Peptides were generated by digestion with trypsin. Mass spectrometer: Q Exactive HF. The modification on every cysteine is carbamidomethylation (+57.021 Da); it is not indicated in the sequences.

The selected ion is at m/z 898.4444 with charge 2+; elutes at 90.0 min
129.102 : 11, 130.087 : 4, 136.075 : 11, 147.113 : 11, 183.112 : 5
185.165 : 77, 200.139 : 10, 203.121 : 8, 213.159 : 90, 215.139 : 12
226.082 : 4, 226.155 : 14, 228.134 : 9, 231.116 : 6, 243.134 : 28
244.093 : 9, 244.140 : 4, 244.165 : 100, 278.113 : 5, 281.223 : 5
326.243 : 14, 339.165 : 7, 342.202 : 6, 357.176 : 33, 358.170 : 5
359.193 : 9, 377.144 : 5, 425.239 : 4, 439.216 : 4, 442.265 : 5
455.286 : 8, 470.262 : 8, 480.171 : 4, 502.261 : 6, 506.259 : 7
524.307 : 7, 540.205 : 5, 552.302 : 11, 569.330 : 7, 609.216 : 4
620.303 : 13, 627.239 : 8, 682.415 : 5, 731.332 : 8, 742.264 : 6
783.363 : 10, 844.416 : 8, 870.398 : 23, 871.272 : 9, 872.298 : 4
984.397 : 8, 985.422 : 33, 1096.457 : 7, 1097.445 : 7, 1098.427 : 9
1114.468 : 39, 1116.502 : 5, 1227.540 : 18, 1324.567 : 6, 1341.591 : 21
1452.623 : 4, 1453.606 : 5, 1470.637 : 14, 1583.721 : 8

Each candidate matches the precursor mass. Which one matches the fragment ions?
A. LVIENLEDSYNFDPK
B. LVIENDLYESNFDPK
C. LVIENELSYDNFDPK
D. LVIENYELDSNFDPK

Answer: A (LVIENLEDSYNFDPK).

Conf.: 99%
Labelled peaks: 129.10 (y1-H2O); 130.09 (y1-NH3); 136.08 (immonium Y); 147.11 (y1); 185.17 (a2); 200.14 (NL-CO internal); 213.16 (b2); 215.14 (IE-CO internal); 226.08 (EN-H2O internal); 226.16 (y2-H2O); 228.13 (NL internal); 243.13 (IE internal); 244.09 (EN internal); 244.17 (y2); 278.11 (YN internal); 326.24 (b3); 339.17 (IEN-H2O internal); 342.20 (VIE internal); 357.18 (IEN internal); 359.19 (y3); 377.14 (NFD internal); 455.29 (b4); 470.26 (IENL internal); 480.17 (DSYN internal); 506.26 (y4); 540.21 (YNFD internal); 552.30 (b5-NH3); 569.33 (b5); 620.30 (y5); 682.42 (b6); 783.36 (y6); 870.40 (y7); 985.42 (y8); 1096.46 (y9-H2O); 1097.45 (y9-NH3); 1114.47 (y9); 1227.54 (y10); 1324.57 (y11-NH3); 1341.59 (y11); 1452.62 (y12-H2O); 1453.61 (y12-NH3); 1470.64 (y12); 1583.72 (y13)